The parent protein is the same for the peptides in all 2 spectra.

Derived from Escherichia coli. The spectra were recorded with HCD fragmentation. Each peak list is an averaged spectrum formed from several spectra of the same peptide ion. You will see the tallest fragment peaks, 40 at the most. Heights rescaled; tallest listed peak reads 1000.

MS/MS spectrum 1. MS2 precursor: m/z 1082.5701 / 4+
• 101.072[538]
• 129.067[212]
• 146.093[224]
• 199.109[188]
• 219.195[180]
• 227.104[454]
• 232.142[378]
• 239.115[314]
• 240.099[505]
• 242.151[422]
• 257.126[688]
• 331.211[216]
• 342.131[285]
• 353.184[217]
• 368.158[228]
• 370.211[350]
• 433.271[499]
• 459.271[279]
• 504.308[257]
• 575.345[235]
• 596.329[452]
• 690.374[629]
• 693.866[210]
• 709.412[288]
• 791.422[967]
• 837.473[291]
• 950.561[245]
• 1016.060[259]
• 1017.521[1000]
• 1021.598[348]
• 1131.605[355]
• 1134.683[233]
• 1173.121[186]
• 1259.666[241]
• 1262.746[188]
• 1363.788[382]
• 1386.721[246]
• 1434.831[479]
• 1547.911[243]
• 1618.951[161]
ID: [iTRAQ8plex]-QAADTPEIQQLQQQVAENPEDAALATQLALQLHQVGR
Probability: 99%
Identified fragments: b7 (1017.52) | b5 (791.42) | int(QQ) (257.13) | b4 (690.37) | immonium Q (101.07) | b1 (433.27) | y13 (1434.83) | int(PE) (227.10) | y5 (596.33) | int(IQ) (242.15) | y12 (1363.79) | y2 (232.14) | int(IQQ) (370.21) | y9 (1021.60) | y7 (837.47) | y6 (709.41) | int(PED) (342.13) | y4 (459.27) | y19++ (1016.06) | b2 (504.31) | b10 (1386.72) | y8 (950.56) | y14 (1547.91) | b3 (575.35) | y10 (1134.68) | y3 (331.21) | y11 (1262.75) | int(TP) (199.11) | y22++ (1173.12) | y15 (1618.95)

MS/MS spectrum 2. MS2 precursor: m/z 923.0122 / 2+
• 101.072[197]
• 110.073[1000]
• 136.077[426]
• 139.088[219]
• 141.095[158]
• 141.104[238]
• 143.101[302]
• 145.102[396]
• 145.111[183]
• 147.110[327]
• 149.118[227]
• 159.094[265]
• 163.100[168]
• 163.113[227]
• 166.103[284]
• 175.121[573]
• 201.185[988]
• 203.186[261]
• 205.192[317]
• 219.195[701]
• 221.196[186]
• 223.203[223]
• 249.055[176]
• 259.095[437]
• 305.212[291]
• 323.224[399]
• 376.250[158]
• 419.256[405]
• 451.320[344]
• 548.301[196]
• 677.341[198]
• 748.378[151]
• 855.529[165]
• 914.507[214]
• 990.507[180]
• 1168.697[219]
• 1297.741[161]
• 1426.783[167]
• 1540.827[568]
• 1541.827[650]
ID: [iTRAQ8plex]-NEEALELLFGHLR
Probability: 99%
Identified fragments: immonium H (110.07) | b11-NH3 isotope (1541.83) | y1 (175.12) | b11-NH3 (1540.83) | b1 (419.26) | intact tag (305.21) | y10 (1168.70) | prec-NH3++ (914.51) | b3 (677.34) | b2 (548.30) | b6 (990.51) | y12 (1426.78) | y7 (855.53) | y11 (1297.74) | b4 (748.38)

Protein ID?
Chaperedoxin (cnoX, P77395).

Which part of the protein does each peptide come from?
QAADTPEIQQLQQQVAENPEDAALATQLALQLHQVGR (195-231), NEEALELLFGHLR (232-244).

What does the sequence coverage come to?
Sequence coverage is 18% (50 of 284 residues).